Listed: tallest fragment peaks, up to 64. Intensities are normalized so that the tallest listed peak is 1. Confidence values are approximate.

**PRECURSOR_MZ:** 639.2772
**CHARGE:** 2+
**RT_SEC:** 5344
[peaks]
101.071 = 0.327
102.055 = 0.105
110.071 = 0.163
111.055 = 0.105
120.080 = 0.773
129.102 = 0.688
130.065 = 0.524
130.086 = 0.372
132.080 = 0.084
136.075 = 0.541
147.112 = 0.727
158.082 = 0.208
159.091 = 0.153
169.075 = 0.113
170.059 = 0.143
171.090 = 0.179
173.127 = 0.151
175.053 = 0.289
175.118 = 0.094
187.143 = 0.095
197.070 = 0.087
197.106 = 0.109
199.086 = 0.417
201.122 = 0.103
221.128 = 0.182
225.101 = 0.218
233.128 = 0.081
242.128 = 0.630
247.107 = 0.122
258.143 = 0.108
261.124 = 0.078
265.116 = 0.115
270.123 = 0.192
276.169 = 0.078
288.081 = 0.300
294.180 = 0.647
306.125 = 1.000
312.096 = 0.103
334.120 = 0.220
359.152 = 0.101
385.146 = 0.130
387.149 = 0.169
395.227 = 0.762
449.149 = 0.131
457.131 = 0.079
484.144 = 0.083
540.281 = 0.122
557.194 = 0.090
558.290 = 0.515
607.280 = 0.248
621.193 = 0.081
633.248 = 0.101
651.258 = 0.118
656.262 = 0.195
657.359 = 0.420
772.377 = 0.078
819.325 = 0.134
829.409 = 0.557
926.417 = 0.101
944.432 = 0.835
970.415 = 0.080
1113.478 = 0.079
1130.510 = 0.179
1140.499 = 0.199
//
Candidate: M(ox)WDGDVYTFK (prob. 99%)
PTMs: oxidation on M1; Molecular formula: C59H80N12O18S; Theoretical neutral mass: 1276.5434 Da; Error: -2.8 ppm; Intensity explained: 66%; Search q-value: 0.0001; Observed mass: 1276.540 Da
Peak identities: {"imm F": 120.08, "y1-H2O": 129.10, "y1-NH3": 130.09, "imm Y": 136.08, "y1": 147.11, "imm W": 159.09, "internal YT-H2O": 247.11, "internal YT": 265.12, "b2-CH4SO": 270.12, "y2-H2O": 276.17, "internal DGD": 288.08, "y2": 294.18, "a2": 306.13, "b2": 334.12, "b3-CH4SO": 385.15, "internal DGDV": 387.15, "y3": 395.23, "b3": 449.15, "y4-H2O": 540.28, "b5-CH4SO": 557.19, "y4": 558.29, "precursor-CH4SO^2": 607.28, "b5": 621.19, "b6-CH4SO": 656.26, "y5": 657.36, "y6": 772.38, "b7-CH4SO": 819.33, "y7": 829.41, "y8-H2O": 926.42, "y8": 944.43, "y9-NH3": 1113.48, "y9": 1130.51}

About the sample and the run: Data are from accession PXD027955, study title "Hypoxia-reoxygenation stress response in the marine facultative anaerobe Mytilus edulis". Species sampled: Mytilus edulis. The sample: material: digestive gland mitochondria; extract: phosphoprotein enrichment; treatment: hypoxia-reoxygenation (10 min anoxia, 15 min reoxygenation). Digestion protease: trypsin. The data come from Q Exactive.